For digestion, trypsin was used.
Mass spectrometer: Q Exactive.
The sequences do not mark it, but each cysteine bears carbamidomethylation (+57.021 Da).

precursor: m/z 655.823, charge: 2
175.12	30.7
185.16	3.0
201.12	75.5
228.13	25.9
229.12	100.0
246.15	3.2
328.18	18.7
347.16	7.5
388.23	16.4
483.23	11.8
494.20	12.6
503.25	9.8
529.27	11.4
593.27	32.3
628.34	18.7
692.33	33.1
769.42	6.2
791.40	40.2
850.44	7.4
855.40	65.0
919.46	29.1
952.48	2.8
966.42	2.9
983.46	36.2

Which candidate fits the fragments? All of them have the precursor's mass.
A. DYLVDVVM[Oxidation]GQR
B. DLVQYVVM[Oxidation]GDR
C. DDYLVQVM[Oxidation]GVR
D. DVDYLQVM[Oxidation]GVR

It is B, DLVQYVVM[Oxidation]GDR. Series b and y, matched ions: 2 for A, 9 for B, 1 for C and 1 for D.

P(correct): 99%
Assigned peaks:
y1: 175.12
a2: 201.12
int. VQ: 228.13
b2: 229.12
b3: 328.18
y3: 347.16
y8-18^2: 483.23
y4: 494.20
y5-64: 529.27
y5: 593.27
y6-64: 628.34
y6: 692.33
y7-64: 791.40
y7: 855.40
y8-64: 919.46
y8-17: 966.42
y8: 983.46